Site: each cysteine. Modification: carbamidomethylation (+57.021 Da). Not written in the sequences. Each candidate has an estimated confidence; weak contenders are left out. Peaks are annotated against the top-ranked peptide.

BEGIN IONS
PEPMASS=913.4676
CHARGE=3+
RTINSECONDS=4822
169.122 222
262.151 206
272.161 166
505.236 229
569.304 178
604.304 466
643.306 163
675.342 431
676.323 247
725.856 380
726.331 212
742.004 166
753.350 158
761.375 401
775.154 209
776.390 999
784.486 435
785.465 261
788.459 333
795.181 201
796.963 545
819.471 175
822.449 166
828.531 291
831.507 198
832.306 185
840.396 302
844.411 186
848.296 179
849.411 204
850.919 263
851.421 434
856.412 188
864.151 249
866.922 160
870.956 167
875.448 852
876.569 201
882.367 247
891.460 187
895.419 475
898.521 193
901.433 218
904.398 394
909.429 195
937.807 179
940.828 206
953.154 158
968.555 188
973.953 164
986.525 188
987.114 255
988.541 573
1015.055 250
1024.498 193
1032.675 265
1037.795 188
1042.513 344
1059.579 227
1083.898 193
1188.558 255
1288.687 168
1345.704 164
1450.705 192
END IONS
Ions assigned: 262.151 is y2 +SR, 505.236 is y4 +QD, 604.304 is y5 +V, 675.342 is y6 +A, 776.390 is y7 +T, 988.541 is y9 +LV, 1059.579 is y10 +A, 1288.687 is y13 +AAS, 1042.513 is b11, 1450.705 is b15, 1024.498 is b11-H2O, 272.161 is a3
Proposed peptide: IGELEGEGLGSPDPVAASALVTAVQDSR
Reliability: 0.90
Precursor error: +1.4 ppm | Backbone bonds with an ion: 9 of 27 | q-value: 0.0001

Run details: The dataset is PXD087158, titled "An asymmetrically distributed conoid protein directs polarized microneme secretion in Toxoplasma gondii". Sample: Toxoplasma gondii ME49. Conditions of this sample: extract: streptavidin enrichment of biotinylated proteins, in-gel tryptic digest. Peptides were produced with trypsin as the protease.